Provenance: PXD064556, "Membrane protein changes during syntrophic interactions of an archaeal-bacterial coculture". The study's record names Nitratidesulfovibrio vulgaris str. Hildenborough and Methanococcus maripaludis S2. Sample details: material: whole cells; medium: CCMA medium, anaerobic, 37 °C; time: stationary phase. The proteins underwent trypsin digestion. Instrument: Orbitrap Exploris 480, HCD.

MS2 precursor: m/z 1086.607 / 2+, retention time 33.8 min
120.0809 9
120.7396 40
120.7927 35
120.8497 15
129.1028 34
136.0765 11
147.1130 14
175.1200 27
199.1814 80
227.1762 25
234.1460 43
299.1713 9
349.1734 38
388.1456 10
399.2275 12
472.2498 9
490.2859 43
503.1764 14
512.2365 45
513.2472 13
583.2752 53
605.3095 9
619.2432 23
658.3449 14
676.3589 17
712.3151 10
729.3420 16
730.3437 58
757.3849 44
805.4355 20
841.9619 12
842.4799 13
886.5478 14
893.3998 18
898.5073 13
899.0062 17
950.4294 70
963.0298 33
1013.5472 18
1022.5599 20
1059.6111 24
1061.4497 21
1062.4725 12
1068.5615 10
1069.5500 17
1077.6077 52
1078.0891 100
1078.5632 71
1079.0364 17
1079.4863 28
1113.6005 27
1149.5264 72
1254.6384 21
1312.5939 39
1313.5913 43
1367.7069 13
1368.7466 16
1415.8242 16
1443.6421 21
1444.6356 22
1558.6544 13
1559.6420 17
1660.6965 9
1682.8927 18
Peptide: SIRDLGDKLDAALKADIETK (high, 99%)
PTMs: none | Molecular formula: C93H162N26O33 | Monoisotopic mass: 2171.1798 Da | Intensity explained: 31% | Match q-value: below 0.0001 | Protein match: Chaperone protein DnaK (dnaK, Q72DW8) | Residues: 544-563 | Measured neutral mass: 2171.199 Da
Peak annotations: 1078.0891: prec-NH3²⁺, 1077.6077: prec-H2O²⁺, 757.3849: b7, 490.2859: y4, 129.1028: y1-H2O, 963.0298: b18²⁺, 1113.6005: b10, 1059.6111: y10, 1013.5472: b19²⁺, 1682.8927: b16, 676.3589: y6, 899.0062: b17²⁺ M+1, 1415.8242: y13, 1368.7466: b13, 658.3449: y6-H2O, 147.1130: y1, 898.5073: b17²⁺, 841.9619: b16²⁺, 605.3095: y5, 472.2498: b4
Probable co-eluting peptide: IIGDNTDMYAQGYFAYDSK/2 at m/z 1086.49, with 227.1762: b2, 234.1460: y2, 349.1734: y3, 399.2275: b4, 512.2365: y4, 583.2752: y5, 729.3420: b7, 730.3437: y6, 950.4294: y8, 1149.5264: y10, 1312.5939: y11, 1558.6544: y13